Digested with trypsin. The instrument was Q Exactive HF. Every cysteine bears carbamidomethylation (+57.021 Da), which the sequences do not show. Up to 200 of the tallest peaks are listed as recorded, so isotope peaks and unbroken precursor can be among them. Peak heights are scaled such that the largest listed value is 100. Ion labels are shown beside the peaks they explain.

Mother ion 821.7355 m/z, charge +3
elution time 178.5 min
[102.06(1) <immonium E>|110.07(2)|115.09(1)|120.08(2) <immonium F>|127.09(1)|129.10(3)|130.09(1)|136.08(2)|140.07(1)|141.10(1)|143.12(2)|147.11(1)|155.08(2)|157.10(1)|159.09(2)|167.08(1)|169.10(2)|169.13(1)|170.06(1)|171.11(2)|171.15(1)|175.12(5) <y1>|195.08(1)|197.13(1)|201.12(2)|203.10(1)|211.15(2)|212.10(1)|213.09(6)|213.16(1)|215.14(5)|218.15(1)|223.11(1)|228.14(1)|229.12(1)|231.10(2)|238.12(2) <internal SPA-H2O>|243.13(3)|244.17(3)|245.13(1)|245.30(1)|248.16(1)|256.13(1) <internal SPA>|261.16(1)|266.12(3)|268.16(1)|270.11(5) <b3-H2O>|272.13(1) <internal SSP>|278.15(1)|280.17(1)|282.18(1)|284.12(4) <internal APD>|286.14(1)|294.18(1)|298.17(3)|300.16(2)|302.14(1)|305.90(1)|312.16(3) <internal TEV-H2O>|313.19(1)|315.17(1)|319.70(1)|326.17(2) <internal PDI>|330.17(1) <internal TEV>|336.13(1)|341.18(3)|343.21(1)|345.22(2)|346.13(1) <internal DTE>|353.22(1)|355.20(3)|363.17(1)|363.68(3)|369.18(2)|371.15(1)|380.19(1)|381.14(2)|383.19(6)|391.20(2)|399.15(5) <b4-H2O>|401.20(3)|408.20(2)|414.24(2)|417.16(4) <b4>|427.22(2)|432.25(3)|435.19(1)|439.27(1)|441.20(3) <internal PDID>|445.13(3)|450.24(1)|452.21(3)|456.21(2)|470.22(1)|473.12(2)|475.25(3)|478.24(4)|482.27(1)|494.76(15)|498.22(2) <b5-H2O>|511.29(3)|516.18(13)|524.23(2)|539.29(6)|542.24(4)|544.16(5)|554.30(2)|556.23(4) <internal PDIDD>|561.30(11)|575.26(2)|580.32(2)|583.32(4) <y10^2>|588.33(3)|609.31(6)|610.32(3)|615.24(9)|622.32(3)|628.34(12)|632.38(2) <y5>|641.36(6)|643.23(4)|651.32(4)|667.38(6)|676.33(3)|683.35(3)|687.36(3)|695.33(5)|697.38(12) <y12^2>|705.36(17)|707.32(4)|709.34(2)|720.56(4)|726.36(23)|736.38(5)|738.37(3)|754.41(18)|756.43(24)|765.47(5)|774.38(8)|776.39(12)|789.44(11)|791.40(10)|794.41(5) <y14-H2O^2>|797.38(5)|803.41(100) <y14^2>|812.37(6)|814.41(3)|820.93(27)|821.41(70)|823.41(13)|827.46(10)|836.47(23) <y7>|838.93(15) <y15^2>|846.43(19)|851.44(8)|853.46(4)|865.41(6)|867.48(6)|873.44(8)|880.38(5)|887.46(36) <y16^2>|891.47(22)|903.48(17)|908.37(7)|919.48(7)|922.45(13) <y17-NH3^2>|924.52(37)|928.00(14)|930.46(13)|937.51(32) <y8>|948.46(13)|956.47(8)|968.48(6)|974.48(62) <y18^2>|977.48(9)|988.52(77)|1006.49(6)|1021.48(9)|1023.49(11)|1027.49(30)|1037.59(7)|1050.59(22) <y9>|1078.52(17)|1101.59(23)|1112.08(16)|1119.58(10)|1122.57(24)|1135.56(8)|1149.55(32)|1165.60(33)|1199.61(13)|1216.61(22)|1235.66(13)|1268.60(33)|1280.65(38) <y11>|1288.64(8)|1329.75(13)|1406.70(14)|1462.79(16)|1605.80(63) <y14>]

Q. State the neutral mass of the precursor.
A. Applying (m/z − 1.00728) × 3 yields 2462.185 Da.

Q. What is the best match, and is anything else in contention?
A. {"ADTEVSSPAPDIDDLTGFSELKR": 0.99}
Likely interfering peptide: GLETLPLTDDEKATMGLDGLSER [z=3] - b2 171.11, b3 300.16, b4 401.20, y5 561.30, y6 676.33, y8 846.43, y9 977.48, y10 1078.52, y13 1406.70